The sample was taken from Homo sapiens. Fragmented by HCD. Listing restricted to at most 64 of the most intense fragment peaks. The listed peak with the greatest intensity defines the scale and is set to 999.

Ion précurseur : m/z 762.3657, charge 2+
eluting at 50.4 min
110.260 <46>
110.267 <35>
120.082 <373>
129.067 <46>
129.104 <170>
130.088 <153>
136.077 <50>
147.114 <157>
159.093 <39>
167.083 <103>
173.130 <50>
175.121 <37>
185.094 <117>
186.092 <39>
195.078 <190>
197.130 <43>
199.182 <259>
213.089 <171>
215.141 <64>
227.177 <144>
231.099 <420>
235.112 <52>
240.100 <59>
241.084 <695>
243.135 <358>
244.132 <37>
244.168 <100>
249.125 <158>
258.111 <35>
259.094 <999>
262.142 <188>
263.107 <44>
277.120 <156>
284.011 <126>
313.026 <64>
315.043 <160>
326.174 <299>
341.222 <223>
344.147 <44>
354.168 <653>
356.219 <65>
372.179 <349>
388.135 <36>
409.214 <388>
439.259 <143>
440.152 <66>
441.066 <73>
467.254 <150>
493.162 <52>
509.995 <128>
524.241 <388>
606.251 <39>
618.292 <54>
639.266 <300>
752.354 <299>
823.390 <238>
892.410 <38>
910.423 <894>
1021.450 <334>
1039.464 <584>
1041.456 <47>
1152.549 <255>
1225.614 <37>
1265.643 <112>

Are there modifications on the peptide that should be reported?
No.

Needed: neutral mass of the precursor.
1522.717 Da [(m/z − 1.00728) × 2].

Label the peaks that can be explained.
147.11 is y1; 262.14 is y2; 409.21 is y3; 524.24 is y4; 639.27 is y5; 752.35 is y6; 823.39 is y7; 910.42 is y8; 1039.46 is y9; 1152.55 is y10; 1265.64 is y11; 259.09 is b2; 372.18 is b3; 129.10 is y1-H2O; 130.09 is y1-NH3; 244.13 is y2-H2O; 892.41 is y8-H2O; 1021.45 is y9-H2O; 241.08 is b2-H2O; 354.17 is b3-H2O; 467.25 is b4-H2O; 231.10 is a2; 199.18 is LL-CO internal; 215.14 is EL-CO internal; 227.18 is LL internal; 235.11 is DF-CO internal; 243.14 is EL internal; 263.11 is DF internal; 344.15 is LDD internal; 356.22 is ELL internal; 493.16 is DDFD internal; 120.08 is imm F

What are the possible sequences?
EELLESALDDFDK, 99%